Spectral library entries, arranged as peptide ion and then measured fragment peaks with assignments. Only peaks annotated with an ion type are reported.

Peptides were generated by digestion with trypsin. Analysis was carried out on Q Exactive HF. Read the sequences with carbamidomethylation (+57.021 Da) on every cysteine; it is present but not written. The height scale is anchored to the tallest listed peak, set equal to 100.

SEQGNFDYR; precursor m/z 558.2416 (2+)
84.045 34 imm. E-H2O
87.056 6 imm. N
101.071 44 imm. Q
102.055 8 imm. E
120.081 11 imm. F
136.076 19 imm. Y
158.092 6 y1-NH3+
175.119 23 y1+
189.087 53 a2+
217.081 19 b2+
321.155 8 y2-NH3+
338.182 100 y2+
441.197 10 y7-H2O++
453.208 14 y3+
600.276 8 y4+
714.313 7 y5+
771.340 32 y6+
882.378 12 y7-NH3+
899.398 13 y7+
Match confidence: 99%